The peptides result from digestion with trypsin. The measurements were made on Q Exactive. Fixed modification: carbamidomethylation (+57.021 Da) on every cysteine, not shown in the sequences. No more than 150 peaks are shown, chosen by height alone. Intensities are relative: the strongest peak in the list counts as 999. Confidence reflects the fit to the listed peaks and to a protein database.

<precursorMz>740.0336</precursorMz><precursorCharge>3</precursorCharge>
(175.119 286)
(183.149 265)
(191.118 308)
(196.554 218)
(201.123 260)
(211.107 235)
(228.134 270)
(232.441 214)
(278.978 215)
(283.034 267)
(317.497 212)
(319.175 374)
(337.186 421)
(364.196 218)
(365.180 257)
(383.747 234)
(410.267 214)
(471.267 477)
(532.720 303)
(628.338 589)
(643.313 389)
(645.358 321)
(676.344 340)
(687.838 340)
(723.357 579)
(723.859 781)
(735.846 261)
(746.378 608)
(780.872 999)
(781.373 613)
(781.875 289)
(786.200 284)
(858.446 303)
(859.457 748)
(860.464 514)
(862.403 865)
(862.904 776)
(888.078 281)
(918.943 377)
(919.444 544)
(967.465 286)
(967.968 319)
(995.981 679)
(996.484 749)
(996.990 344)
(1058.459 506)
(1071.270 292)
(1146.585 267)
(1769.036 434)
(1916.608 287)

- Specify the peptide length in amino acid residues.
  Peptide length = 19 residues.

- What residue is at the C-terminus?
  Arginine, R.

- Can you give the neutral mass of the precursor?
  Take the m/z, subtract 1.00728, multiply what remains by 3, and you get 2217.079 Da.

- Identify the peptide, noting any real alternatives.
  LNGPLYDAVSIAEDDQWRR - 99%

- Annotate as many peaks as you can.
  175.119 y1 | 645.358 y4 | 687.838 y11++ | 723.357 y12++ | 780.872 y13++ | 862.403 y14++ | 918.943 y15++ | 967.465 y16++ | 995.981 y17++ | 228.134 b2 | 1058.459 y8-NH3 | 211.107 b2-NH3 | 364.196 b4-H2O | 365.180 b4-NH3 | 201.123 internal-SI | 723.859 y12++ M+1 | 781.373 y13++ M+1 | 781.875 y13++ M+2 | 862.904 y14++ M+1 | 919.444 y15++ M+1 | 967.968 y16++ M+1 | 996.484 y17++ M+1 | 996.990 y17++ M+2

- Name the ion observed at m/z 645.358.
  m/z 645.358 is y4: the last 4 residues (QWRR), charge 1+.